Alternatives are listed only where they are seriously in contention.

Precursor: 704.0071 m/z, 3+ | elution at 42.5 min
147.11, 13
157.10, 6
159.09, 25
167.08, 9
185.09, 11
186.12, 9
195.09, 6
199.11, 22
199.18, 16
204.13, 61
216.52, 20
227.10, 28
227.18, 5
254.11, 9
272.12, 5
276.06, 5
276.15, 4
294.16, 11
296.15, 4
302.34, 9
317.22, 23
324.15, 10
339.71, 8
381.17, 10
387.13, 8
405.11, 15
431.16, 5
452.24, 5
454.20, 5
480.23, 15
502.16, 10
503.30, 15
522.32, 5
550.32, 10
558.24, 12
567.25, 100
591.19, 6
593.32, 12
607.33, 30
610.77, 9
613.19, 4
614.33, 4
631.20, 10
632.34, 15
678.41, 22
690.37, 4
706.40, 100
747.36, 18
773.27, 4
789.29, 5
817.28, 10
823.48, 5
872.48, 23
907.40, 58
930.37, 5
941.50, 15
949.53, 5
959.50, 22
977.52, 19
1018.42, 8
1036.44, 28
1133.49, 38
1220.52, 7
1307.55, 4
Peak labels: 147.11: y1+ | 157.10: int GV | 159.09: Imm-W | 167.08: int PS-H2O | 185.09: int PS | 186.12: y2-H2O+ | 195.09: int HG | 199.11: int PE-CO | 199.18: a2+ | 204.13: y2+ | 227.10: int PE | 227.18: b2+ | 254.11: int PSS-H2O | 272.12: int PSS | 276.06: int C(+57.02)D | 294.16: int HGV | 317.22: y3+ | 324.15: int WH | 381.17: int WHG | 387.13: int PEC(+57.02) | 405.11: int EC(+57.02)D | 431.16: int DEW | 454.20: y7++ | 480.23: int WHGV | 502.16: int PEC(+57.02)D | 503.30: y4+ | 522.32: a4+ | 550.32: b4+ | 558.24: y9-H2O++ | 567.25: y9++ | 591.19: int C(+57.02)DEW | 607.33: b5+ | 610.77: y10++ | 614.33: y5-H2O+ | 631.20: int PEC(+57.02)DE | 632.34: y5+ | 678.41: a6+ | 706.40: b6+ | 747.36: y6+ | 872.48: b8-H2O+ | 907.40: y7+ | 949.53: a9+ | 959.50: b9-H2O+ | 977.52: b9+ | 1018.42: y8-H2O+ | 1036.44: y8+ | 1133.49: y9+ | 1220.52: y10+ | 1307.55: y11+
Top candidate: LIWHGVPSSPEC(+57.02)DEWLGK
Chance of being right: 99%
Share of listed intensity explained: 89%
Neutral mass: 2108.999 Da

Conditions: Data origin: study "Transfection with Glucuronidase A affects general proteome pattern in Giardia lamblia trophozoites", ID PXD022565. Sample: Giardia duodenalis assemblage B. Enzyme used for proteolysis: trypsin. Fragmentation: HCD; instrument: Q Exactive HF.